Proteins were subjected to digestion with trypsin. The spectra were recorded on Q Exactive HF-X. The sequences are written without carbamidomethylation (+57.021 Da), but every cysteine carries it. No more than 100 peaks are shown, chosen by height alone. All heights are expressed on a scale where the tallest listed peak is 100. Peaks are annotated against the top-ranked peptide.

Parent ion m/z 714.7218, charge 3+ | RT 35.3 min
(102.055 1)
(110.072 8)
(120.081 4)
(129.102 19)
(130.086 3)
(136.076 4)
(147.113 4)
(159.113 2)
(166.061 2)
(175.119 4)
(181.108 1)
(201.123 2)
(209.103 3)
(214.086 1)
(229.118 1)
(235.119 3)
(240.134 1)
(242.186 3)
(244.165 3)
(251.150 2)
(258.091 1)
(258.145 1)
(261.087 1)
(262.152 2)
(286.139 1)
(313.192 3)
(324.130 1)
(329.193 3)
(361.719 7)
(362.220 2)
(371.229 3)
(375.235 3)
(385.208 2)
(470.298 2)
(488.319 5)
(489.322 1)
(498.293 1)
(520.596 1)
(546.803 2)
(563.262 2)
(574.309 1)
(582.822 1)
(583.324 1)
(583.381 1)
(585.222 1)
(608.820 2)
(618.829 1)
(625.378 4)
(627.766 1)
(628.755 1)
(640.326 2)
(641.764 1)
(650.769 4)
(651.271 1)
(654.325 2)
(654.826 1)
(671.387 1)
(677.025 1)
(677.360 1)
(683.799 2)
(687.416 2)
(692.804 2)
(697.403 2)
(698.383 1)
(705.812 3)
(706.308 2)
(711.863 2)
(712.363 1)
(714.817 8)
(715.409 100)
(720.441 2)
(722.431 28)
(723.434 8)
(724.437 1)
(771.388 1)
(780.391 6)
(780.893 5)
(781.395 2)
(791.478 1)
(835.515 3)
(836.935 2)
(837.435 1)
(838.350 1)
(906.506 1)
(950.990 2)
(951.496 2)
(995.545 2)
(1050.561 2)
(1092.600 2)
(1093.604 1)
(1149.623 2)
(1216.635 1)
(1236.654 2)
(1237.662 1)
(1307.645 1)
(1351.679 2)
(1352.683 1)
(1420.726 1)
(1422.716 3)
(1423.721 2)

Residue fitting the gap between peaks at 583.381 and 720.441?
Measured gap 137.060 versus residue mass 137.059: a match to histidine (H).

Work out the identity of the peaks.
  175.119 y1
  262.152 y2
  375.235 y3
  488.319 y4
  625.378 y5
  313.192 y5++
  722.431 y6
  361.719 y6++
  835.515 y7
  995.545 y8
  1092.600 y9
  546.803 y9++
  1149.623 y10
  1236.654 y11
  618.829 y11++
  1351.679 y12
  1422.716 y13
  711.863 y13++
  780.391 y14++
  836.935 y15++
  950.990 y17++
  677.025 y18+++
  242.186 b2
  371.229 b3
  470.298 b4
  583.381 b5
  720.441 b6
  791.478 b7
  906.506 b8
  1050.561 b10
  574.309 b11++
  1307.645 b12
  654.325 b12++
  1420.726 b13
  771.388 y14-H2O++
  181.108 int. HA-CO
  201.123 int. LS
  209.103 int. HA
  229.118 int. EV
  235.119 int. PH
  240.134 int. KE-H2O
  251.150 int. LH
  258.091 int. PC
  258.145 int. KE
  324.130 int. HAD
  102.055 Imm-E
  110.072 Imm-H
  362.220 y6++ isotope
  489.322 y4 isotope
  654.826 b12++ isotope
  677.360 y18+++ isotope
  712.363 y13++ isotope
  723.434 y6 isotope
  724.437 y6 2nd isotope
  780.893 y14++ isotope
  781.395 y14++ 2nd isotope
  837.435 y15++ isotope
  951.496 y17++ isotope
  1093.604 y9 isotope
  1237.662 y11 isotope
  1352.683 y12 isotope
  1423.721 y13 isotope

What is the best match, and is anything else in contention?
- LKEVLHADSGPCLPHLLSR	98%